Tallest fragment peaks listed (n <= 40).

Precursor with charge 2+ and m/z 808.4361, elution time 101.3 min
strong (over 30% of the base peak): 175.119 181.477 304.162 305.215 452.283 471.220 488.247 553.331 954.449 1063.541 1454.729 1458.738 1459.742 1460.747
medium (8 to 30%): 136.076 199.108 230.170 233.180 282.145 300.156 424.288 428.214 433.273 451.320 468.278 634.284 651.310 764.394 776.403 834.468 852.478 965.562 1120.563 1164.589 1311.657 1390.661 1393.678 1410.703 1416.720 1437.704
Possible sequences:
* (tmtpro)-FTPTTIYPTDR: confident, 99%
PTMs: a TMTpro tag on the N-terminus | Molecular formula: C68[13C]7H115N15[15N]2O22 | Calculated mass: 1614.8578 Da | Error: -0.1 ppm | Share of listed intensity explained: 52% | Neutral mass: 1614.858 Da
Peak assignments:
y1: 175.119
y9: 1063.541
b1: 452.283
b2: 553.331
y4: 488.247
y4-NH3: 471.220
intact tag: 305.215
b5: 852.478
a1: 424.288
y5: 651.310
y10: 1164.589
internal TPT-H2O: 282.145
imm. Y: 136.076
b5-H2O: 834.468
y5-NH3: 634.284
b6: 965.562
internal TPT: 300.156
internal TP: 199.108
y6: 764.394

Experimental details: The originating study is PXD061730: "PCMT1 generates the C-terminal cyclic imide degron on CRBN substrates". Organisms in this study: Homo sapiens and Mus musculus. Sample conditions: run type: fraction series; material: hippocampus; tmt channels: wild type and Crbn knockout mice (4 each); fraction: 14. Digested with trypsin. Instrument: Orbitrap Eclipse (fragmentation by HCD).